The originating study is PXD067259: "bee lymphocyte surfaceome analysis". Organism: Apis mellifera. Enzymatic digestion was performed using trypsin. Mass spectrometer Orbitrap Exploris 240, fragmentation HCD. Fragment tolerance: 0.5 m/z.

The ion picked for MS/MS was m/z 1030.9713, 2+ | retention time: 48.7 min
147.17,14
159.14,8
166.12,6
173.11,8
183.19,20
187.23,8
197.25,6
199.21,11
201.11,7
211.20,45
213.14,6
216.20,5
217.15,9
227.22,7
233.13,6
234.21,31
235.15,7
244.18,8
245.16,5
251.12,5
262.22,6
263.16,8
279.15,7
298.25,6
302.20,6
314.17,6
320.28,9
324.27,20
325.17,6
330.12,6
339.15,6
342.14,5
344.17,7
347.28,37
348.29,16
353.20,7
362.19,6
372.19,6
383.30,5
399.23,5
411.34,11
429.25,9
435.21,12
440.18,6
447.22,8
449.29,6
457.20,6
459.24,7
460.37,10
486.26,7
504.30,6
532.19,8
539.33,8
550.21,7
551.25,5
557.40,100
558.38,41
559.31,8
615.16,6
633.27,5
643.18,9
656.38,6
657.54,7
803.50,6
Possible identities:
- DGM(ox)DDESYESIFVPIISK (99%)
Mods: oxidation on M3; Elemental formula: C90H137N19O34S; Explained intensity: 45%; Backbone bonds with an ion: 11 of 17; Protein match: Histone deacetylase (411503, A0A7M7R7X7); Protein positions: 230-247; Observed mass: 2059.928 Da
Assigned peaks:
147.17,14 y1
159.14,8 ?
166.12,6 ?
173.11,8 b2
183.19,20 ?
187.23,8 ?
197.25,6 ?
199.21,11 ?
201.11,7 ?
211.20,45 ?
213.14,6 ?
216.20,5 y2-H2O
217.15,9 y2-NH3
227.22,7 ?
233.13,6 ?
234.21,31 y2
235.15,7 ?
244.18,8 ?
245.16,5 ?
251.12,5 ?
262.22,6 ?
263.16,8 ?
279.15,7 ?
298.25,6 ?
302.20,6 b3-H2O
314.17,6 ?
320.28,9 b3
324.27,20 ?
325.17,6 ?
330.12,6 ?
339.15,6 ?
342.14,5 ?
344.17,7 ?
347.28,37 y3
348.29,16 ?
353.20,7 ?
362.19,6 ?
372.19,6 ?
383.30,5 ?
399.23,5 ?
411.34,11 ?
429.25,9 ?
435.21,12 b4
440.18,6 ?
447.22,8 ?
449.29,6 ?
457.20,6 ?
459.24,7 ?
460.37,10 y4
486.26,7 ?
504.30,6 ?
532.19,8 b5-H2O
539.33,8 y5-H2O
550.21,7 b5
551.25,5 ?
557.40,100 y5
558.38,41 y5 isotope
559.31,8 ?
615.16,6 ?
633.27,5 ?
643.18,9 ?
656.38,6 y6
657.54,7 ?
803.50,6 y7